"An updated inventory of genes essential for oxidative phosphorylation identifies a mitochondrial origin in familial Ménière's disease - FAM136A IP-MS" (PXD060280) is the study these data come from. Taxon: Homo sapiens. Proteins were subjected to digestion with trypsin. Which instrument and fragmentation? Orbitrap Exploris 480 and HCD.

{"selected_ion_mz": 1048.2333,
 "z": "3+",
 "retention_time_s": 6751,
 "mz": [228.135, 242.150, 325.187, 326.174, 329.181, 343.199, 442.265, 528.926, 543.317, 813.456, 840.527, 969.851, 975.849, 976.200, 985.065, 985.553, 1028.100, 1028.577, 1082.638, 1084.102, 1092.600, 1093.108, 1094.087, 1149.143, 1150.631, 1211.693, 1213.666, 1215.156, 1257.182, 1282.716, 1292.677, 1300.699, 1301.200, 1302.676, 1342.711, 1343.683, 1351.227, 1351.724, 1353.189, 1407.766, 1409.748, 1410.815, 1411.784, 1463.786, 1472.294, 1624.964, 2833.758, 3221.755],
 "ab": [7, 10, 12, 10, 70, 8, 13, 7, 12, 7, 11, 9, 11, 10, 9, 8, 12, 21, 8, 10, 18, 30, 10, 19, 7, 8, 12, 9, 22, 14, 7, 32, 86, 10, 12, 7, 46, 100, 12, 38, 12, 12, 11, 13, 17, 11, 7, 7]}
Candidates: {"TVQLTSSELESTLETLKAENQPIRDVLK": 0.90}
Molecular formula: C135H232N36O49; Error: +0.4 ppm; Explained intensity: 69%; Bonds covered: 11 of 27; Protein match: Leucine-rich PPR motif-containing protein, mitochondrial (LRPPRC, P42704); Position in protein: 656-683; Protein's organism: Homo sapiens; Observed mass: 3141.678 Da; Residues whose order the peaks leave open: T1-Q3, E10-L16, A18-E19, N20-Q21, P22-K28
Fragment ions: 228.135 -> internal VQ; 242.150 -> internal QL; 325.187 -> internal QLT-H2O; 329.181 -> b3; 343.199 -> internal QLT; 442.265 -> b4; 543.317 -> b5; 840.527 -> y7; 1082.638 -> y9; 1092.600 -> y19^2+; 1093.108 -> y19^2+ 13C; 1149.143 -> y20^2+; 1213.666 -> y21^2+; 1257.182 -> y22^2+; 1282.716 -> y11; 1300.699 -> y23^2+; 1301.200 -> y23^2+ 13C; 1342.711 -> y24-NH3^2+; 1351.227 -> y24^2+; 1351.724 -> y24^2+ 13C; 1407.766 -> y25^2+; 1410.815 -> y12